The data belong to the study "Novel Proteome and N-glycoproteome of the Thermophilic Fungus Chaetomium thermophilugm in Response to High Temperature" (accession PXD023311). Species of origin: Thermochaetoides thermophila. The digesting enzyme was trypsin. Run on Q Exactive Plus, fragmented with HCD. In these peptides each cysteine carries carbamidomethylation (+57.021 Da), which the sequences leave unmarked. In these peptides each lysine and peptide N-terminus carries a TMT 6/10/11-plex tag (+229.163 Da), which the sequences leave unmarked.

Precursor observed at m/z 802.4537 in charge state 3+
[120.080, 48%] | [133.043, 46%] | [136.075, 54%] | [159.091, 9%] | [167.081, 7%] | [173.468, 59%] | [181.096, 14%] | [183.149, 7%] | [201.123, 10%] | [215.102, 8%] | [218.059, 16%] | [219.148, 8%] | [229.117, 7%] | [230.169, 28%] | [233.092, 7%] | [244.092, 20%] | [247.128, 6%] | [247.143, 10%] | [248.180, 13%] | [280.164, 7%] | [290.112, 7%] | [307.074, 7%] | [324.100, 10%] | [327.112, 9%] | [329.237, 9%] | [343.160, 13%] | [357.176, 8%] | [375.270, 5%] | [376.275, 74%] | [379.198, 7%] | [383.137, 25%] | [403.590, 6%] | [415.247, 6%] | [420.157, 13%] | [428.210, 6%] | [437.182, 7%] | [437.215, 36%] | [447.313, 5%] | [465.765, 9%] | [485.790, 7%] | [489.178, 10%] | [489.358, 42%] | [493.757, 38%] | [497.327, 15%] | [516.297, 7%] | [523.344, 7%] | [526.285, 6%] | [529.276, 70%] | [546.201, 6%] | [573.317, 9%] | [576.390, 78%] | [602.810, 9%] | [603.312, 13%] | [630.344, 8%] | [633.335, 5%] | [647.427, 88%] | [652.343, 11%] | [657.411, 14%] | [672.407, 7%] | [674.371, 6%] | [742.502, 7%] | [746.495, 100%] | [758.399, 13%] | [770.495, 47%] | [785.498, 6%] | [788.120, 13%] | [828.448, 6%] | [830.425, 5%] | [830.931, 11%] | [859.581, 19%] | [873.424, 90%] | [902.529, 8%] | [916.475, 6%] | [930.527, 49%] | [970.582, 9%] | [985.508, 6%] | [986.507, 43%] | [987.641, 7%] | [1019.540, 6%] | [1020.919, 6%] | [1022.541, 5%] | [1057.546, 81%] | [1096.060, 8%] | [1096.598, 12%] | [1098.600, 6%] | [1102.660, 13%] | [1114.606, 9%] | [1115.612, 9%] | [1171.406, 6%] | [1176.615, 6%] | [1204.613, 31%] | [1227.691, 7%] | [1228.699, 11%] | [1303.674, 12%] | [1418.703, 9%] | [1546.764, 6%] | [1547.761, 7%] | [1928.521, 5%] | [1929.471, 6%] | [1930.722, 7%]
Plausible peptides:
- ANTGGQDIAFVDQIVASLK | secure
Calculated mass: 2404.3368 Da; Error: +1.0 ppm; Bond coverage: 17 of 18; Protein's organism: Chaetomium thermophilum; Peptide ends: one end was not made by the enzyme; Residues whose order the peaks leave open: A1-N2
Fragment ions: 746.495 y5; 873.424 b7; 647.427 y4; 1057.546 b9; 576.390 y3; 376.275 y1; 120.080 Imm-F; 986.507 b8; 489.358 y2; 1204.613 b10; 230.169 intact tag; 244.092 internal QD; 859.581 y6; 343.160 internal VDQ; 1102.660 y8; 758.399 b6; 1303.674 b11; 201.123 internal SL; 247.143 internal FV; 573.317 b4; 1418.703 b12; 215.102 internal VD; 357.176 internal QDI; 630.344 b5; 219.148 internal FV-CO; 987.641 y7; 229.117 internal DI; 1547.761 b13 iso1; 516.297 b3; 1546.764 b13; 1176.615 a10; 415.247 b2; 428.210 internal QDIA